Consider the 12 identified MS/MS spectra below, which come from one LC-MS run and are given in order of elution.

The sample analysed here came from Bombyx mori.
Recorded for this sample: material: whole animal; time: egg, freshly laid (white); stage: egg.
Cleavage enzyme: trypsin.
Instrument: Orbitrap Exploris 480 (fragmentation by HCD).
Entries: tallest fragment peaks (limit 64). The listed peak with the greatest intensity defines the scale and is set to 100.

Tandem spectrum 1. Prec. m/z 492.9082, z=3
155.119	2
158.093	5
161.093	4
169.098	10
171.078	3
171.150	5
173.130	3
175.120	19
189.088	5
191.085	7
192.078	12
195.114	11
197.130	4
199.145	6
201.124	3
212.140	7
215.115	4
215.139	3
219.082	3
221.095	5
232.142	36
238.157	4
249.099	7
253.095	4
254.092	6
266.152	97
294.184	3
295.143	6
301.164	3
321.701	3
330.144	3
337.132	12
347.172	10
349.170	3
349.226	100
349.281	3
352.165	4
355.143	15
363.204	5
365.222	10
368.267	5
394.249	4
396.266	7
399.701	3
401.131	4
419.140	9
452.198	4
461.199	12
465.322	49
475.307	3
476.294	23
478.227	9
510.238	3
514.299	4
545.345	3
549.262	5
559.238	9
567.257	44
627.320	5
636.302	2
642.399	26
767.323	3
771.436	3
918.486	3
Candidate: PASTSDM[+15.9949]EPLREK
Match probability: 0.90
Bonds covered: 5 of 12 | Taxon: Bombyx mori | Neutral mass: 1475.703 Da | Residues the ladder does not order: P1-A2, S3-D6, L10-K13
Explained peaks:
  169.10 b2
  321.70 y5 2+
  545.35 y4
  559.24 b6
  642.40 y5
  771.44 y6
  918.49 y7

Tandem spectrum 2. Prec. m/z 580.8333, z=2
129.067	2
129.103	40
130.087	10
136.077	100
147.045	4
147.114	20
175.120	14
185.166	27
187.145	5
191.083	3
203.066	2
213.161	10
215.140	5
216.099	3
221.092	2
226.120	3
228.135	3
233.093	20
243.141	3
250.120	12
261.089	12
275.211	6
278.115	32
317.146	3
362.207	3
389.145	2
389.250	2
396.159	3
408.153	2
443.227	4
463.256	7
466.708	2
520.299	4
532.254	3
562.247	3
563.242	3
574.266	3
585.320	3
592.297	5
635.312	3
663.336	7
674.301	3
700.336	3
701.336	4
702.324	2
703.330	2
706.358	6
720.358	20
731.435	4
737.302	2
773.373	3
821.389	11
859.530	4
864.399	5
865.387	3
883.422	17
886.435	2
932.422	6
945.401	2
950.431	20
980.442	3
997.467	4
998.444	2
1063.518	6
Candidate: DSVKDEVIKK
Match probability: 0.90
Bonds covered: 7 of 9 | Taxon: Bombyx mori | Neutral mass: 1159.652 Da | Residues the ladder does not order: D1-S2, D5-E6
Explained peaks:
  129.10 y1-H2O
  130.09 y1-NH3
  147.11 y1
  203.07 b2
  275.21 y2
  674.30 b6
  731.44 y6
  773.37 b7
  859.53 y7
Further peaks fit a co-eluting peptide: VLEDADMNKK [z=2] - b2 213.16, y3 389.25, y6 706.36, y7 821.39, y8 950.43, y9 1063.52

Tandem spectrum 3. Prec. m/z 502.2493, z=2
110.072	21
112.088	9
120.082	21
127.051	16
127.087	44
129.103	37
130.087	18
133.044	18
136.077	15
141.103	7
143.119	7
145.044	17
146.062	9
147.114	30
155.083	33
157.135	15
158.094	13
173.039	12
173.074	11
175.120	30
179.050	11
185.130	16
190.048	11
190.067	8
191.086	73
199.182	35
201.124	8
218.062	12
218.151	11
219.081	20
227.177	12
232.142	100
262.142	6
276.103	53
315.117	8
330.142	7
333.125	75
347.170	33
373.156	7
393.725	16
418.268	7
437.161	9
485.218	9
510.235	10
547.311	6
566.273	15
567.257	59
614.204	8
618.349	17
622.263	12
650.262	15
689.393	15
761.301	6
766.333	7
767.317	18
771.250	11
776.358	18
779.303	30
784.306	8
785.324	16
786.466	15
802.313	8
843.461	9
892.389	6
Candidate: C[+57.0215]GPAAESIAK
Match probability: 0.90
Bonds covered: 8 of 9 | Taxon: Bombyx mori | Neutral mass: 1002.484 Da | Residues the ladder does not order: S7-I8
Explained peaks:
  129.10 y1-H2O
  130.09 y1-NH3
  133.04 a1
  147.11 y1
  190.07 a2
  201.12 y2-NH3
  218.06 b2
  218.15 y2
  315.12 b3
  393.73 y8 2+
  418.27 y4
  547.31 y5
  618.35 y6
  689.39 y7
  843.46 y9

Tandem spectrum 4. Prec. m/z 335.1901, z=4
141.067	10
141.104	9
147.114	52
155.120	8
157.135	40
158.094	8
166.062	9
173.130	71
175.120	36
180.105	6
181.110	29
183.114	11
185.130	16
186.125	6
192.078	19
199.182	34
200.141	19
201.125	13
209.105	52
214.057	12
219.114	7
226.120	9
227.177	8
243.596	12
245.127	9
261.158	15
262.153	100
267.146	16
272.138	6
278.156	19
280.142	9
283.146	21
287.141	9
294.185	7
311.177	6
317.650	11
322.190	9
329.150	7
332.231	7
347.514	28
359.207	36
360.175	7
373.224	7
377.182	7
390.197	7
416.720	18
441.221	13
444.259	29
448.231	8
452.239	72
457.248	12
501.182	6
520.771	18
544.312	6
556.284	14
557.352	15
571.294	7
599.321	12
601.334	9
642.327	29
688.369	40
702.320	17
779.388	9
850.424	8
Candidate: LIAHALADRDSR
Match probability: 0.99
Bonds covered: 9 of 11 | Taxon: Bombyx mori | Neutral mass: 1336.731 Da | Residues the ladder does not order: A7-D8
Explained peaks:
  158.09 y1-NH3
  175.12 y1
  199.18 a2
  227.18 b2
  245.13 y2-NH3
  262.15 y2
  267.15 y4 2+
  280.14 internal AHA
  322.19 internal IAH
  347.51 y9 3+
  360.18 y6 2+
  377.18 y3
  416.72 y7 2+
  452.24 y8 2+
  520.77 y9 2+
  556.28 y10 2+
  702.32 y6-NH3
Further peaks fit a co-eluting peptide: LSISGPDGKK [z=3] - y1 147.11, b2 201.13, y3 332.23, y5 544.31, y6 601.33, y7 688.37

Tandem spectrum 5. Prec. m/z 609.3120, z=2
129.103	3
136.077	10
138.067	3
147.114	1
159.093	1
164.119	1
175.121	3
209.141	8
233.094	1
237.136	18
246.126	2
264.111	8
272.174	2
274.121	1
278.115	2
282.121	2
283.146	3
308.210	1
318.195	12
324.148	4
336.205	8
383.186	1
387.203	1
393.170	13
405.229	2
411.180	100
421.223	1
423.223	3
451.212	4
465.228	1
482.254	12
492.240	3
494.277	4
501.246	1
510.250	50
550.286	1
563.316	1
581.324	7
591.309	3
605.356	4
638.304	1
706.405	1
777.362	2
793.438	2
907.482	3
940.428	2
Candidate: YFNSTPVHPR
Match probability: 0.90
Bonds covered: 6 of 9 | Taxon: Bombyx mori | Neutral mass: 1216.609 Da | Residues the ladder does not order: Y1-F2, P6-H8
Explained peaks:
  136.08 Imm-Y
  175.12 y1
  272.17 y2
  283.15 a2
  605.36 y5
  706.41 y6
  793.44 y7
  907.48 y8

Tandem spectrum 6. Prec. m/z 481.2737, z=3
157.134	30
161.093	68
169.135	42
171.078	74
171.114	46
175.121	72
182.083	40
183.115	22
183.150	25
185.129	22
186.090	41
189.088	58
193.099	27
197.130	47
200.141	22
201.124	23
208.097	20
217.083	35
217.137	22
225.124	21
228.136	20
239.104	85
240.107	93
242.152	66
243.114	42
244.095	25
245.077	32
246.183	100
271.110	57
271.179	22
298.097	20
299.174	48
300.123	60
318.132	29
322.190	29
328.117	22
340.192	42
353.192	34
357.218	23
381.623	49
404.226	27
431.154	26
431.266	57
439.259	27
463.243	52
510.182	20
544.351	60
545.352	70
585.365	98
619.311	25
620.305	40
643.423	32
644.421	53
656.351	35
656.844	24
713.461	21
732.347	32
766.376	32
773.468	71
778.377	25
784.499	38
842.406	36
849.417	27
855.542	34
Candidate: LQDETAAKPIEVK
Match probability: 0.90
Bonds covered: 6 of 12 | Taxon: Bombyx mori | Neutral mass: 1440.799 Da | Residues the ladder does not order: L1-Q2, D3-T5, P9-E11, V12-K13
Explained peaks:
  225.12 b2-NH3
  242.15 b2
  246.18 y2
  357.22 y3-H2O
  585.37 y5
  656.35 y12-NH3 2+
  713.46 y6
  784.50 y7
  855.54 y8
Further peaks fit a co-eluting peptide: STEVLGQVK [z=2] - b2 189.09, b3 318.13, y4 431.27, y5 544.35, y6 643.42

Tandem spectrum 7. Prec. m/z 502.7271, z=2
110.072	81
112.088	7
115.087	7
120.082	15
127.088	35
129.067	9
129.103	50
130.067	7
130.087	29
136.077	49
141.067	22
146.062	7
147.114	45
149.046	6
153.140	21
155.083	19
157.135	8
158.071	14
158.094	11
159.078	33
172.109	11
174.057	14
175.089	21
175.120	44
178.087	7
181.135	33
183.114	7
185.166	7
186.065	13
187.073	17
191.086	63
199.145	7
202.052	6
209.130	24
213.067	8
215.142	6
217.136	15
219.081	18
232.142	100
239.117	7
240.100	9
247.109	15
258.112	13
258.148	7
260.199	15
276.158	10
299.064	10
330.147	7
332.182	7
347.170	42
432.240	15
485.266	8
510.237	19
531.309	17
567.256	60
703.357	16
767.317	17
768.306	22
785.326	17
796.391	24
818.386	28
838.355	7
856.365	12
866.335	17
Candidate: GEDGDVWAR
Match probability: 0.90
Bonds covered: 5 of 8 | Neutral mass: 1003.440 Da | Residues the ladder does not order: G1-E2, G4-D5, W7-A8
Explained peaks:
  112.09 Imm-R-NH3
  158.09 y1-NH3
  159.08 a2
  175.12 y1
  187.07 b2
  432.24 y3
  531.31 y4
  703.36 y6
  818.39 y7

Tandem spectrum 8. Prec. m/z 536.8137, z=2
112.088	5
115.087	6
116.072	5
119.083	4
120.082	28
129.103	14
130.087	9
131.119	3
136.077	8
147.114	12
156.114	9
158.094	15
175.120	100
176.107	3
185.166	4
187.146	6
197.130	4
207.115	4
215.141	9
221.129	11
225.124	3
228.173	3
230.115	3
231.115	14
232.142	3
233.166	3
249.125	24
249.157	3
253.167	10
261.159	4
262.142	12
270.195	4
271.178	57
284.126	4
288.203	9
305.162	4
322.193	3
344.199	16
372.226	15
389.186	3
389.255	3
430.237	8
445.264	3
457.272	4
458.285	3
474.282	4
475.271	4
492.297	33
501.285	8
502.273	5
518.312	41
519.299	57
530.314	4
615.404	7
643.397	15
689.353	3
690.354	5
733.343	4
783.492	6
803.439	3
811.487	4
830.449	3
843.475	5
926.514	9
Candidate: IRPYLPADK
Match probability: 0.90
Bonds covered: 5 of 8 | Taxon: Bombyx mori | Neutral mass: 1071.613 Da | Residues the ladder does not order: I1-R2, P3-Y4, P6-A7
Explained peaks:
  112.09 Imm-R-NH3
  129.10 y1-H2O
  130.09 y1-NH3
  136.08 Imm-Y
  147.11 y1
  253.17 b2-NH3
  262.14 y2
  270.20 b2
  430.24 y4
  530.31 b4
  615.40 a5
  643.40 b5
  689.35 y6-NH3
  783.49 a7
  803.44 y7
  811.49 b7
  926.51 b8

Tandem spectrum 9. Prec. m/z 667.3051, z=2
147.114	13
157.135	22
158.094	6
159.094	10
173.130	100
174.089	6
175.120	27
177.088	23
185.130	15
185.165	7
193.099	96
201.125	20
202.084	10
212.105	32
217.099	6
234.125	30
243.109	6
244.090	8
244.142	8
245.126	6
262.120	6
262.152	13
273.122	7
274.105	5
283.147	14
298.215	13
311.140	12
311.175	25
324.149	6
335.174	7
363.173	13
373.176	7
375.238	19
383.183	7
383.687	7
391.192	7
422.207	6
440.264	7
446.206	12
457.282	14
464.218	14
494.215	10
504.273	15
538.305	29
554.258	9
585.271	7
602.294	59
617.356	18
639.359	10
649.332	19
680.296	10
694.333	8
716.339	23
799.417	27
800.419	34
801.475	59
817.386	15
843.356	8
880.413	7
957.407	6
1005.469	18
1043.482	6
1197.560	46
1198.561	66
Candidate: SLNNQHWYNSA
Match probability: 0.99
Bonds covered: 5 of 10 | Neutral mass: 1332.596 Da | Residues the ladder does not order: S1-L2, N3-H6, S10-A11
Explained peaks:
  159.09 Imm-W
  173.13 a2
  177.09 y2
  201.13 b2
  273.12 y3-H2O
  274.11 y3-NH3
  694.33 b6
  880.41 b7
  1043.48 b8

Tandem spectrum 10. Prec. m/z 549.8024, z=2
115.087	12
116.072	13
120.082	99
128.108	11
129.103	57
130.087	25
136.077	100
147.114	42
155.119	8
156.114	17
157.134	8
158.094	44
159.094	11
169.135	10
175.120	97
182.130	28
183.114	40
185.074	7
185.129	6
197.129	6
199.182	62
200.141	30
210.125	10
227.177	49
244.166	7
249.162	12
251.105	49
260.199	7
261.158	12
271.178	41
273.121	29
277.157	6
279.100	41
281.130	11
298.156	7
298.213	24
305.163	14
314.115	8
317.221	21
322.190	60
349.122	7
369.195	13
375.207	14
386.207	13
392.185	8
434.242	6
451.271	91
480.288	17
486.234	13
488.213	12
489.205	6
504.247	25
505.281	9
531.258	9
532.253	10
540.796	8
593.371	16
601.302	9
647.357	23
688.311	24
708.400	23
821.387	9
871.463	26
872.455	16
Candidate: QVYDLYGLK
Match probability: 0.90
Bonds covered: 7 of 8 | Taxon: Bombyx mori | Neutral mass: 1097.590 Da | Residues the ladder does not order: Q1-V2
Explained peaks:
  129.10 y1-H2O
  130.09 y1-NH3
  136.08 Imm-Y
  147.11 y1
  200.14 a2
  210.13 b2-H2O
  260.20 y2
  317.22 y3
  392.19 internal YDL
  480.29 y4
  488.21 b4-H2O
  489.21 b4-NH3
  540.80 precursor-H2O 2+
  593.37 y5
  601.30 b5-H2O
  708.40 y6
  821.39 b7-H2O
  871.46 y7

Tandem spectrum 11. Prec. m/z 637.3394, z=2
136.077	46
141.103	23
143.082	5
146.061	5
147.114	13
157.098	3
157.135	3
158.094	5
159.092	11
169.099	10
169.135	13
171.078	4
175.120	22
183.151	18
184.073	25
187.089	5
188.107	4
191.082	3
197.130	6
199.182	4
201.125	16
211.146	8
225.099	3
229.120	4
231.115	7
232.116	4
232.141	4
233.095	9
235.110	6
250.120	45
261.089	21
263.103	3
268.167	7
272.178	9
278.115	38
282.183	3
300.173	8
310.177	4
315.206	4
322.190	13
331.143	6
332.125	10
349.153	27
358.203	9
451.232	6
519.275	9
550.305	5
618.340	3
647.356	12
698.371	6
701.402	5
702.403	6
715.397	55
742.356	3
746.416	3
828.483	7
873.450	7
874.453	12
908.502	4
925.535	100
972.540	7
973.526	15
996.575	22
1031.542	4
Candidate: NYAPLPVALC[+57.0215]R
Match probability: 0.90
Bonds covered: 7 of 10 | Taxon: Bombyx mori | Neutral mass: 1272.664 Da | Residues the ladder does not order: N1-Y2, A8-C10
Explained peaks:
  136.08 Imm-Y
  141.10 internal AP-CO
  158.09 y1-NH3
  169.10 internal AP
  169.14 internal PV-CO
  175.12 y1
  183.15 internal PL-CO
  197.13 internal PV
  211.15 internal PL
  235.11 internal YA
  250.12 a2
  261.09 b2-NH3
  268.17 internal PVA
  278.12 b2
  282.18 internal APL
  331.14 b3-H2O
  332.13 b3-NH3
  349.15 b3
  358.20 y6 2+
  519.28 y4
  618.34 y5
  698.37 y6-NH3
  715.40 y6
  828.48 y7
  908.50 y8-NH3
  925.54 y8
  996.58 y9

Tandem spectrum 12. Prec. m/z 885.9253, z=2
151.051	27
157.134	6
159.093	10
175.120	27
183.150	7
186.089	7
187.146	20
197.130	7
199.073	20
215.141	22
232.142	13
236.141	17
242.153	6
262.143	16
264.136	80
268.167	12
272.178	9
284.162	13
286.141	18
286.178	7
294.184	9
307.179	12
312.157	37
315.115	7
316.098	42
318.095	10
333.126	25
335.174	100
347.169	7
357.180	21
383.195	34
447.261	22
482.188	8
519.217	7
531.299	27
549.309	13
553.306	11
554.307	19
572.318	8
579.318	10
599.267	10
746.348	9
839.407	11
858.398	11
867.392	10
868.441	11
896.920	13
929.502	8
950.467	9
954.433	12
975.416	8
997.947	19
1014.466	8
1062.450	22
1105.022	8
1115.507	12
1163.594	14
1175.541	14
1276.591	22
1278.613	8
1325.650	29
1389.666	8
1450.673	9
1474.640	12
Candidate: QGM[+15.9949]LPLTFANAADYDK
Match probability: 0.90
Bonds covered: 7 of 15 | Taxon: Bombyx mori | Neutral mass: 1769.836 Da | Residues the ladder does not order: Q1-G2, P5-L6, A9-Y14, D15-K16
Explained peaks:
  186.09 b2
  262.14 y2
  315.12 b3-H2O
  316.10 b3-NH3
  333.13 b3
  867.39 y8
  1014.47 y9
  1115.51 y10
  1325.65 y12